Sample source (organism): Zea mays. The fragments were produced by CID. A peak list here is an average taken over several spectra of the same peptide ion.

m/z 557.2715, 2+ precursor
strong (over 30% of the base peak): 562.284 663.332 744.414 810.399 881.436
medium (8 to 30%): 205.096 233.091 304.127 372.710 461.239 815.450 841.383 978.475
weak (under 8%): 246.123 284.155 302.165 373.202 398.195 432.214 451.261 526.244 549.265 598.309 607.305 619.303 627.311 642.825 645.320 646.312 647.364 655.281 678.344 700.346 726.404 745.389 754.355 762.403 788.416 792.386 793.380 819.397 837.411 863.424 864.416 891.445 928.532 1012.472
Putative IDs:
- TMAFTTTANR [very strong]
Modified residues: none
Elemental formula: C46H76N14O16S
Theoretical neutral mass: 1112.5284 Da
Backbone bonds with an ion: 6 of 9
Residues whose order the peaks leave open: T7-R10
Peaks accounted for:
- y8, 881.44
- y6, 663.33
- y7, 810.40
- y5, 562.28
- b3, 304.13
- a2, 205.10
- y4, 461.24
- b2, 233.09
- y8-H2O, 863.42
- y8-NH3, 864.42
- y7-NH3, 793.38
- y6-NH3, 646.31
- y7-H2O, 792.39
- y9, 1012.47
- y6-H2O, 645.32
- y8-H2O++, 432.21